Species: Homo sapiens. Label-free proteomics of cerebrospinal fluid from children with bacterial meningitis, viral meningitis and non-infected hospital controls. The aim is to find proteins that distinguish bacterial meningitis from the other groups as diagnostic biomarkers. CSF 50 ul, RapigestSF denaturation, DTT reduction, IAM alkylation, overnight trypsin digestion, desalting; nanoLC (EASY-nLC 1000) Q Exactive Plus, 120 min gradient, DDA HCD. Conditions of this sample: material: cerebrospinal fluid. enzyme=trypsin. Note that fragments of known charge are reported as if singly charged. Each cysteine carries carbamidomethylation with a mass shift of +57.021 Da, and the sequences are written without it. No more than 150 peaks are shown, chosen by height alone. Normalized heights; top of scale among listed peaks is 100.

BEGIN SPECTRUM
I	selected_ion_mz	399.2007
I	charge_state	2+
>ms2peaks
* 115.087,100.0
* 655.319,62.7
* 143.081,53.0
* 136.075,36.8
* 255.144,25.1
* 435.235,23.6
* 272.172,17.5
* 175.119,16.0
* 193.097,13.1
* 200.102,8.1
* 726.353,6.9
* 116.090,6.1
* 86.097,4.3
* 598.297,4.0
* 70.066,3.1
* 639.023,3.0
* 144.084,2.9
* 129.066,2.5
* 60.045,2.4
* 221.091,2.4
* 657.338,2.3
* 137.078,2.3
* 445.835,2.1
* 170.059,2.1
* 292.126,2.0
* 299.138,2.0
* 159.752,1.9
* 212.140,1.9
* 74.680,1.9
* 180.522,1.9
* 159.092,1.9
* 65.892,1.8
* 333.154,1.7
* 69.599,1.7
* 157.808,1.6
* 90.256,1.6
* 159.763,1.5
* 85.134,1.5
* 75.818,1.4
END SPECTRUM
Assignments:
70.07,imm P
115.09,a2+
116.09,a2+ M+1
129.07,int. AG
136.08,imm Y
137.08,imm Y M+1
143.08,b2+
144.08,b2+ M+1
175.12,y1+
193.10,int. GY-CO
200.10,b3+
221.09,int. GY
255.14,y2-NH3+
272.17,y2+
292.13,int. AGY
435.24,y3+
598.30,y4+
655.32,y5+
726.35,y6+
Putative IDs:
- AAGYYPR	0.99
Chemical formula: C37H52N10O10 | Theoretical neutral mass: 796.3868 Da | Matched intensity: 91% | Cleavages seen: 6 of 6 | From protein: Reelin (RELN, P78509) | Position in protein: 26-32 | Species: Homo sapiens | Observed mass: 796.387 Da | Termini: one end was not made by the enzyme | Residues whose order the peaks leave open: none